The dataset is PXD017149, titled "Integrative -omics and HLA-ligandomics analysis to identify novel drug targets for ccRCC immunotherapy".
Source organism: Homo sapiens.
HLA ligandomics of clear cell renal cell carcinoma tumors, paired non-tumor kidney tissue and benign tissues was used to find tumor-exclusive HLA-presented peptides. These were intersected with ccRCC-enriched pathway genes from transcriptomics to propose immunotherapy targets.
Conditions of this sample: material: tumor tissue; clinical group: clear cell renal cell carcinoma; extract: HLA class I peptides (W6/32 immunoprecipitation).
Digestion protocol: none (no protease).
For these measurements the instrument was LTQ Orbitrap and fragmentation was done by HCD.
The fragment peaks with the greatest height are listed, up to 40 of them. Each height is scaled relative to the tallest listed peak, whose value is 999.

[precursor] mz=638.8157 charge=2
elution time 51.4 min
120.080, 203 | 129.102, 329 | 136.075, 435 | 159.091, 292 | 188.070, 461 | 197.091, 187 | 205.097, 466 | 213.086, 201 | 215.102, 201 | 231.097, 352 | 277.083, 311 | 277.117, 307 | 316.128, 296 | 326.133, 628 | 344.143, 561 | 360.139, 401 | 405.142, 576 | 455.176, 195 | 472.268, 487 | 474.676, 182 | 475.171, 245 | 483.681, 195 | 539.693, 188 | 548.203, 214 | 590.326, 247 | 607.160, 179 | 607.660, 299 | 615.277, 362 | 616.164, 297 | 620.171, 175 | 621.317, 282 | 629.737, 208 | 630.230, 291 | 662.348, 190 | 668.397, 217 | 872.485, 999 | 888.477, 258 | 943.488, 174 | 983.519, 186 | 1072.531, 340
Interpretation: M[Oxidation]EQPIKVTEW
Confidence: near certain
Alternatives: none close
Chemical formula: C57H89N13O18S
Mass error: -0.1 ppm
Backbone bonds with an ion: 5 of 9
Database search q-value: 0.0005
Protein match: Junction plakoglobin (JUP, P14923)
Residues: 7-16
Taxon: Homo sapiens
Neutral mass: 1275.617 Da
Residues whose order the peaks leave open: M1-E2, P4-I5, K6-T8
Annotation: 159.091 Imm-W; 205.097 y1; 213.086 b2-CH4SO; 277.083 b2; 316.128 y2-H2O; 405.142 b3; 615.277 b5; 662.348 y5; 668.397 int. PIKVTE; 872.485 y7; 943.488 b8; 983.519 y8-NH3; 1072.531 b9